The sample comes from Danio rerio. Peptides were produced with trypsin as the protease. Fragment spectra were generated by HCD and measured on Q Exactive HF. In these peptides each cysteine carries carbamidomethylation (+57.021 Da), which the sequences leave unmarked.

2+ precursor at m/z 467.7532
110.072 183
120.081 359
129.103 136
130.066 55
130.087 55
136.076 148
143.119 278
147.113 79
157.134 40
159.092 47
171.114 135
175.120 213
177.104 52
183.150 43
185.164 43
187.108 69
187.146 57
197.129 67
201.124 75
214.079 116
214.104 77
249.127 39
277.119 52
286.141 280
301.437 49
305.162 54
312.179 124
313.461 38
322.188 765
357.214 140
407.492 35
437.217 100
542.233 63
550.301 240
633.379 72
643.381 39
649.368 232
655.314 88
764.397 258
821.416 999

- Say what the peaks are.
  y1 = 175.120, y2 = 322.188, y3 = 437.217, y4 = 550.301, y5 = 649.368, y6 = 764.397, y7 = 821.416, b2 = 171.114, b3 = 286.141, y2-NH3 = 305.162, a2 = 143.119, F immonium = 120.081

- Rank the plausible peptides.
  - IGDVIDFR, probability 99%

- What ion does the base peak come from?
  The signal at m/z 821.416 is annotated y7: the last 7 residues (GDVIDFR), charge 1+.

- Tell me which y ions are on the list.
  y1, y2, y3, y4, y5, y6 and y7.

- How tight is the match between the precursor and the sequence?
  Theoretical m/z 467.7533; mass error -0.1 ppm.

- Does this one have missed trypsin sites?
  No missed sites.